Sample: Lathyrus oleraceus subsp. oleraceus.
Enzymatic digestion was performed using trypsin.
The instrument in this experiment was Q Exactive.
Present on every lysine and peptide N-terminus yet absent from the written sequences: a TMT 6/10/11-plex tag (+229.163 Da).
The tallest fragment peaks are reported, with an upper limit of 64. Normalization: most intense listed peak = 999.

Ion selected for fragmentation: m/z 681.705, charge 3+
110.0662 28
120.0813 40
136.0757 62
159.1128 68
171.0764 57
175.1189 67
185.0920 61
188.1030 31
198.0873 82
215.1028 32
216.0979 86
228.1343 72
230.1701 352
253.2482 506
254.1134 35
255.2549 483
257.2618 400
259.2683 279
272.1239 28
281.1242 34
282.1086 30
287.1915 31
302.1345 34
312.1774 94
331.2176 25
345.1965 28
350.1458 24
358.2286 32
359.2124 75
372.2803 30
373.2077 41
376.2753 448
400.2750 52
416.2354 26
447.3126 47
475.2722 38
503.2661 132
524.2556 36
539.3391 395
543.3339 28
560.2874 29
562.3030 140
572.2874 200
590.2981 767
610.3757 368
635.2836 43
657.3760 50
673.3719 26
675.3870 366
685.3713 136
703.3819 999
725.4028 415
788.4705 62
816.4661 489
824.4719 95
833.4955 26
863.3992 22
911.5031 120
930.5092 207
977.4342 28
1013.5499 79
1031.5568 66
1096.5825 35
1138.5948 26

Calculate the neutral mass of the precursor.
2042.093 Da, calculated as (m/z − 1.00728) × 3.

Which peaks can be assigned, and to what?
376.28 → y1 +K
539.34 → y2 +Y
610.38 → y3 +A
725.40 → y4 +N[Deamidated]
824.47 → y5 +V
911.50 → y6 +S
359.21 → b1 +E
416.24 → b2 +G
503.27 → b3 +S
590.30 → b4 +S
703.38 → b5 +I
816.47 → b6 +I
930.51 → b7 +N
1031.56 → b8 +T
572.29 → b4-18
685.37 → b5-18
1013.55 → b8-18
331.22 → a1
475.27 → a3
562.30 → a4
675.39 → a5
788.47 → a6
188.10 → internal NT-28
198.09 → internal NT-18
215.10 → internal VN[Deamidated]
216.10 → internal NT
228.13 → internal IN
302.13 → internal SVN[Deamidated]
136.08 → immonium Y
230.17 → cleaved tag

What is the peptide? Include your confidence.
EGSSIINTTSVN[Deamidated]AYK 0.99

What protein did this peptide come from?
Glucose and ribitol dehydrogenase (KIW84_064039, A0A9D5A5M3, Pisum sativum), residues 279 to 293 (other genes whose proteins hold it: 1).